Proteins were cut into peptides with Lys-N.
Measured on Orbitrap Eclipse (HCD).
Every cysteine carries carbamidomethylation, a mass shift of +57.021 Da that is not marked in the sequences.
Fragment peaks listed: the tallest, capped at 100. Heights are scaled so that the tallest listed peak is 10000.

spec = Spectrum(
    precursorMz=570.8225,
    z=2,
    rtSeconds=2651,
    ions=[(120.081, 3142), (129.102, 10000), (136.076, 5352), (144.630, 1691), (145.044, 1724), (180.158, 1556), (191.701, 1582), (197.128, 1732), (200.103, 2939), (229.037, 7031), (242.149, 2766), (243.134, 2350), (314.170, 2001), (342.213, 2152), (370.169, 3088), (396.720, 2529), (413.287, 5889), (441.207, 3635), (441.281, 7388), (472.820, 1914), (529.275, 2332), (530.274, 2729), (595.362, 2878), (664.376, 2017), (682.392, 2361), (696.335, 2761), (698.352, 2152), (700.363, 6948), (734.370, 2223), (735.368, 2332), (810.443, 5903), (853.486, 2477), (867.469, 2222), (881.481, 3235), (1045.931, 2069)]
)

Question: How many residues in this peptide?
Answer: 11 amino acid residues.

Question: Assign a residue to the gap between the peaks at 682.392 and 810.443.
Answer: Subtraction gives 128.051, which matches the residue mass of glutamine (Q) (128.059).

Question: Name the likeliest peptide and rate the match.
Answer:
1) KVNVPGSQAQL (prob. 99%)

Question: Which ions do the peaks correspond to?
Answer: y2-18 242.149; y2-17 243.134; y3-17 314.170; b3 342.213; internal-PGSQ 370.169; b8-18^2 396.720; a4 413.287; internal-PGSQA 441.207; b4 441.281; b6 595.362; b7-18 664.376; b7 682.392; y7 700.363; b8 810.443; a9 853.486; b9 881.481

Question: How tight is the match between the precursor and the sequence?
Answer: Using the theoretical m/z of 570.8222, one obtains an error of +0.5 ppm.

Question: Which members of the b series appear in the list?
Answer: b3, b4, b6, b7, b8 and b9.

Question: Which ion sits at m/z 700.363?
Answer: m/z 700.363 is assigned as y7, that is, the last 7 residues (PGSQAQL), charge 1+.